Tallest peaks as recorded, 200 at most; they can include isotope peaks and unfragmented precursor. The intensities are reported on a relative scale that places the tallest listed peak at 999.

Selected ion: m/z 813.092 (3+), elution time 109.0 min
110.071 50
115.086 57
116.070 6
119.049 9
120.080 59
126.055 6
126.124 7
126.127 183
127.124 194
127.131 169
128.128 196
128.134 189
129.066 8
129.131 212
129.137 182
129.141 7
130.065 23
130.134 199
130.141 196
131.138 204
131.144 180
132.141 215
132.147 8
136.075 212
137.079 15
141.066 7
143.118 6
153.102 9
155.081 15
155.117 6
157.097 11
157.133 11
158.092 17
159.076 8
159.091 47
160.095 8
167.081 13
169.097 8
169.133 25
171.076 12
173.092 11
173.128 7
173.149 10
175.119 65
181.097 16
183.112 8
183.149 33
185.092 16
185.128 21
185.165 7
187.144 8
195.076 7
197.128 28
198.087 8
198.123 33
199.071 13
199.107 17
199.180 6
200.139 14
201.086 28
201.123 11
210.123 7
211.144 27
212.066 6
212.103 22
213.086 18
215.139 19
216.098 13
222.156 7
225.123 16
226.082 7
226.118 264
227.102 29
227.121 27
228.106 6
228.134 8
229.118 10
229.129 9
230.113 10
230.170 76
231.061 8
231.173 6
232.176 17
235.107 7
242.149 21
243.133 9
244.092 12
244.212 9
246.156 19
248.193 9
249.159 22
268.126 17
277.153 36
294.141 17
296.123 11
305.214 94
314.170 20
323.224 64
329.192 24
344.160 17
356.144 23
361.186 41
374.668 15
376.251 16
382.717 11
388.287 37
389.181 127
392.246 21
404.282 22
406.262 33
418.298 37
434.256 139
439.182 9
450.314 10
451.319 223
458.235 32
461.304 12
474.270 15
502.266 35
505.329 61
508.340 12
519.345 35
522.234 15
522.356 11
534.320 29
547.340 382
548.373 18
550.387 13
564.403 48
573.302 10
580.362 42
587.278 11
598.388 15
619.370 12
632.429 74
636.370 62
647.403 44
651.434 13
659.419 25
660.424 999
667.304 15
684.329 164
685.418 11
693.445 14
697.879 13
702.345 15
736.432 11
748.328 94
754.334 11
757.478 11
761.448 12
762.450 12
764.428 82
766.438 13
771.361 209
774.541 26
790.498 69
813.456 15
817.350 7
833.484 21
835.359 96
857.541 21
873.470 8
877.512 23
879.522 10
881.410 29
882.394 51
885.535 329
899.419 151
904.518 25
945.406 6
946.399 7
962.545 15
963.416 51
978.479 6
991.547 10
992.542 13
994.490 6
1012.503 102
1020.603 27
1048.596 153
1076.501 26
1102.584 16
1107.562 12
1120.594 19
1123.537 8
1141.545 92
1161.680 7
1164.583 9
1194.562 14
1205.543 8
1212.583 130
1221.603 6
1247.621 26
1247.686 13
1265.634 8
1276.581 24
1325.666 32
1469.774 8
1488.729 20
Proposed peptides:
1. [TMTpro]-ELIPQYLAELQSPEEM[Oxidation]AR	very strong
Modifications: a TMTpro tag on the N-terminus and oxidation on M16
Chemical formula: C101[13C]7H174N24[15N]2O35S
Explained intensity: 75%
Bonds covered: 15 of 17
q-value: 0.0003
Species: Mus musculus
Observed mass: 2436.254 Da
Order not shown by the fragments: P13-E14, E15-M16
What each peak is: 175.119 (y1), 246.156 (y2), 522.234 (y4), 748.328 (y6), 374.668 (y6^2), 835.359 (y7), 963.416 (y8), 1076.501 (y9), 1205.543 (y10), 1276.581 (y11), 434.256 (b1), 547.340 (b2), 660.424 (b3), 757.478 (b4), 885.535 (b5), 1048.596 (b6), 1161.680 (b7), 158.092 (y1-17), 229.129 (y2-17), 329.192 (y3-64), 458.235 (y4-64), 587.278 (y5-64), 684.329 (y6-64), 771.361 (y7-64), 817.350 (y7-18), 899.419 (y8-64), 945.406 (y8-18), 946.399 (y8-17), 1012.503 (y9-64), 1141.545 (y10-64), 1212.583 (y11-64), 1325.666 (y12-64), 1488.729 (y13-64), 406.262 (a1), 519.345 (a2), 632.429 (a3), 857.541 (a5), 1020.603 (a6), 157.097 (internal-SP-28), 157.133 (internal-LA-28), 167.081 (internal-SP-18), 173.092 (internal-AE-28), 183.149 (internal-IP-28), 185.092 (internal-SP), 185.128 (internal-LA), 198.087 (internal-QS-18), 198.123 (internal-PQ-28), 199.107 (internal-PE-28), 201.086 (internal-AE), 211.144 (internal-IP), 215.139 (internal-EL-28), 216.098 (internal-QS), 225.123 (internal-EL-18), 226.118 (internal-PQ), 227.102 (internal-PE), 242.149 (internal-LQ), 243.133 (internal-EL), 249.159 (internal-YL-28), 277.153 (internal-YL), 314.170 (internal-LAE), 356.144 (internal-PEE), 389.181 (internal-PQY), 502.266 (internal-IPQY), 573.302 (internal-PQYLA), 702.345 (internal-PQYLAE), 136.075 (imm(Y)), 305.214 (tag ion), 126.124 (reporter ion), 126.127 (reporter ion), 127.124 (reporter ion), 127.131 (reporter ion), 128.128 (reporter ion), 128.134 (reporter ion), 129.131 (reporter ion), 129.137 (reporter ion), 129.141 (reporter ion), 130.134 (reporter ion), 130.141 (reporter ion), 131.138 (reporter ion), 131.144 (reporter ion), 132.141 (reporter ion), 132.147 (reporter ion), 137.079 (imm(Y)+i), 227.121 (internal-PQ+i), 228.106 (internal-PE+i)

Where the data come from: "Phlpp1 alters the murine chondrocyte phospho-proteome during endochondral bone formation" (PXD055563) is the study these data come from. The biological source of the sample is Mus musculus. The digest was prepared with trypsin. The data come from Orbitrap Fusion Lumos.